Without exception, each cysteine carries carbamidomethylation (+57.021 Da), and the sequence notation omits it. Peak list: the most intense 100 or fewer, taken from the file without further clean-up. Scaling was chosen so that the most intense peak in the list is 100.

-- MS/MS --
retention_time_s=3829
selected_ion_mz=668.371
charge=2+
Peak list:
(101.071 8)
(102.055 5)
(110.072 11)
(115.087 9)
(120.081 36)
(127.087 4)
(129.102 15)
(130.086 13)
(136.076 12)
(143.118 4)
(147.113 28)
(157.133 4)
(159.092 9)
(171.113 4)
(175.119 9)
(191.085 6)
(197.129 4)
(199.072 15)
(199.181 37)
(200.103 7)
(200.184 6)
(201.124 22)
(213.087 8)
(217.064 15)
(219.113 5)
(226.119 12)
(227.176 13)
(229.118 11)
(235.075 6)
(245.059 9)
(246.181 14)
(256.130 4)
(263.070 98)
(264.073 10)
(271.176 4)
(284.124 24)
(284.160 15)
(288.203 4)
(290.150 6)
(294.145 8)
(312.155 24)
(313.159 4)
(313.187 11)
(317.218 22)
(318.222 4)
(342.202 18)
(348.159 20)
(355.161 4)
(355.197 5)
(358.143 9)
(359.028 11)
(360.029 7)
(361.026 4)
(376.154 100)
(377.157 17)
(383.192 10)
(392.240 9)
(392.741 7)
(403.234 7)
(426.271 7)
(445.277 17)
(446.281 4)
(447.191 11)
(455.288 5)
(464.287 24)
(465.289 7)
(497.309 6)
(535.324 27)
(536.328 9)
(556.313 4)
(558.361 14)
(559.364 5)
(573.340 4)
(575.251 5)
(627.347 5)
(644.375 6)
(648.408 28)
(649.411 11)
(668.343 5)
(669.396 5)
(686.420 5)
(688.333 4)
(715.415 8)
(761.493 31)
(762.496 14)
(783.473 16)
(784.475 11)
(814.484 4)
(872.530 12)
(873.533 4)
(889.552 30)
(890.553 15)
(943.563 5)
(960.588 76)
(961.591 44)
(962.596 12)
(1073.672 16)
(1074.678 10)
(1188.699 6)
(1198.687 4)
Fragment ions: 147.113 = y1 +K, 246.181 = y2 +V, 317.218 = y3 +A, 464.287 = y4 +F, 535.324 = y5 +A, 648.408 = y6 +L, 761.493 = y7 +L, 889.552 = y8 +Q, 445.277 = y8 2+, 960.588 = y9 +A, 1073.672 = y10 +I, 1188.699 = y11 +D, 263.070 = b2 +M[Oxidation]D, 376.154 = b3 +I, 447.191 = b4 +A, 575.251 = b5 +Q, 688.333 = b6 +L, 129.102 = y1-H2O, 130.086 = y1-NH3, 872.530 = y8-NH3, 943.563 = y9-NH3, 199.072 = b2-CH4SO, 245.059 = b2-H2O, 312.155 = b3-CH4SO, 358.143 = b3-H2O, 383.192 = b4-CH4SO, 235.075 = a2, 348.159 = a3, 143.118 = int AV-CO, 171.113 = int AV, 199.181 = int LL-CO, 200.103 = int AQ, 201.124 = int DI-CO, 219.113 = int AF, 227.176 = int LL, 229.118 = int DI, 290.150 = int AFA, 313.187 = int IAQ, 403.234 = int LAFA, 426.271 = int IAQL, 101.071 = Imm-Q, 120.081 = Imm-F, 200.184 = int LL-CO isotope, 264.073 = b2 isotope, 313.159 = b3-CH4SO isotope, 318.222 = y3 isotope, 377.157 = b3 isotope, 465.289 = y4 isotope, 536.328 = y5 isotope, 649.411 = y6 isotope, 762.496 = y7 isotope, 873.533 = y8-NH3 isotope, 890.553 = y8 isotope, 961.591 = y9 isotope, 962.596 = y9 2nd isotope, 1074.678 = y10 isotope
Hits: {"M[Oxidation]DIAQLLAFAVK": "99%"}
Mods: oxidation on M1
Matched intensity: 75%
Cleavages seen: 11 of 11
Species: Cupriavidus necator
Neutral mass: 1334.727 Da

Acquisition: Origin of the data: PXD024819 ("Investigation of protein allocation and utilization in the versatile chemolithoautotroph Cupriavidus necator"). Source species: Cupriavidus necator H16. Experimental condition: strain: H16 (DSM 428); genome: GCA_000009285.2; material: whole cells; setting: chemostat steady state; medium: minimal medium, ammonium limitation (fructose carbon source); dilution rate: 0.20 per hour. The enzyme used for digestion was trypsin. Precursors were fragmented using HCD; instrument: Q Exactive HF.